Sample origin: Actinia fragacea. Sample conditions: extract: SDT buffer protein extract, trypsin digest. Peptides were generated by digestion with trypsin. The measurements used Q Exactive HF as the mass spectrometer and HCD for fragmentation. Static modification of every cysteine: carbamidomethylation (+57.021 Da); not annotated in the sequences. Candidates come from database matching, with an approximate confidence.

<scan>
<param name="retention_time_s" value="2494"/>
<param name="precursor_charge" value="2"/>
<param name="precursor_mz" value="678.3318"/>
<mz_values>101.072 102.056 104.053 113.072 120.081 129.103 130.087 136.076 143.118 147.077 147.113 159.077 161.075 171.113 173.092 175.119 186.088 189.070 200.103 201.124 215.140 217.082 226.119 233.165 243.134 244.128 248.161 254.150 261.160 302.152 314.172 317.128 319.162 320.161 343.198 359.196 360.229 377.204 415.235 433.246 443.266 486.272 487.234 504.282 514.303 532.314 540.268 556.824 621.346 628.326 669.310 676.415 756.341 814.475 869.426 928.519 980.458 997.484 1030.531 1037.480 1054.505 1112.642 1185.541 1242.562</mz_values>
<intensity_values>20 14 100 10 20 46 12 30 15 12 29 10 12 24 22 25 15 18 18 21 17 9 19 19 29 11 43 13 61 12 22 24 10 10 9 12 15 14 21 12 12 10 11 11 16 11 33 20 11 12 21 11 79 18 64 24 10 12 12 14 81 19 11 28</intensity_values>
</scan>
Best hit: LGMGQLSEYETK
Assignment confidence: 0.99
Modifications: none
Elemental formula: C58H94N14O21S
Monoisotopic mass: 1354.6439 Da
Mass error: +3.8 ppm
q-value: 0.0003
Source protein: Malate dehydrogenase (LOC116287870, A0A6P8H4G2)
Residues: 308-319
Observed mass: 1354.649 Da
Peptide ends: one end was not made by the enzyme
Annotation:
- 101.07: Imm-Q
- 102.06: Imm-E
- 104.05: Imm-M
- 129.10: y1-H2O
- 130.09: y1-NH3
- 136.08: Imm-Y
- 143.12: a2
- 147.11: y1
- 161.08: internal-GM-CO
- 171.11: b2
- 186.09: internal-GQ
- 189.07: internal-GM
- 201.12: internal-LS
- 217.08: internal-SE
- 248.16: y2
- 302.15: b3
- 317.13: internal-MGQ
- 359.20: y3-H2O
- 377.20: y3
- 487.23: b5
- 540.27: y4
- 669.31: y5
- 756.34: y6
- 869.43: y7
- 980.46: y8-NH3
- 997.48: y8
- 1037.48: y9-NH3
- 1054.51: y9
- 1185.54: y10
- 1242.56: y11